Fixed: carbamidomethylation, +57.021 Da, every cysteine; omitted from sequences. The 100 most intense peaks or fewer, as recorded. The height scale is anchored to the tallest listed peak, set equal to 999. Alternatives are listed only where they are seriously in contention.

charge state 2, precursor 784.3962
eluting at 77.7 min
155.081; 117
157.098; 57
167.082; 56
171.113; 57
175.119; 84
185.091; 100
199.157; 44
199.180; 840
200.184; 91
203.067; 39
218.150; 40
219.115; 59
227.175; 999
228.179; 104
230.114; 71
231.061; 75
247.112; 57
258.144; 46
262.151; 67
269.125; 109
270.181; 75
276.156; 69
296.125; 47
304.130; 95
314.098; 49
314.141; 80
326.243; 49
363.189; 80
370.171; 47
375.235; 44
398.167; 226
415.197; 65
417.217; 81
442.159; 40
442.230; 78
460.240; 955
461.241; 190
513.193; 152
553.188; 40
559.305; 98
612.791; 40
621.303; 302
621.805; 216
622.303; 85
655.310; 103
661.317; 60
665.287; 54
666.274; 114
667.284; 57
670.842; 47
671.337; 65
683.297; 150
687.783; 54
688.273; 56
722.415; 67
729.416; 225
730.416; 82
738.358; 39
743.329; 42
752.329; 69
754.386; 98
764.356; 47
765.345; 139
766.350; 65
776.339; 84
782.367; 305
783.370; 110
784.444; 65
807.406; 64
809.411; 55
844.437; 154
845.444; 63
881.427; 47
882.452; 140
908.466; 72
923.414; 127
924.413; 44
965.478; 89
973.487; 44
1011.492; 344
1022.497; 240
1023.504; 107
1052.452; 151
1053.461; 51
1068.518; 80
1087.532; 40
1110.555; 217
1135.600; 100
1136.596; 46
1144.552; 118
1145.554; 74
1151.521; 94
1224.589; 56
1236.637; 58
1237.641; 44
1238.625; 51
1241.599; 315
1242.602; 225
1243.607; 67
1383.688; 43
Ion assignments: y(1) 175.119, y(8) 807.406, y(9) 908.466, y(10) 965.478, y(11) 1022.497, y(12) 1135.600, y(13) 1236.637, y(14) 1383.688, b(2) 185.091, b(2)-H2O 167.082, b(4)-H2O 415.197, a(2) 157.098, y(11) iso1 1023.504, y(12) iso1 1136.596, y(13) iso1 1237.641
Suggested sequence: PSFTLGGTGGGIAYNR 90%
Modifications: none; Molecular formula: C69H106N20O22; Theoretical neutral mass: 1566.7791 Da; Error: -0.8 ppm; Intensity explained: 10%; Cleavages seen: 8 of 15; Source protein: Carbamoyl phosphate synthase large chain (carB, Q1LLA4); Protein positions: 177-192; Order taken from the database: P1-S2, G9-N15

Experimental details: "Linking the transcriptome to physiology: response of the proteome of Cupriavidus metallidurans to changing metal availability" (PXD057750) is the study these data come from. The origin of the sample is Cupriavidus metallidurans CH34. The sample: medium: Tris-buffered mineral salt medium with sodium gluconate. Peptides were generated by digestion with trypsin. Instrument: Orbitrap Exploris 480, HCD.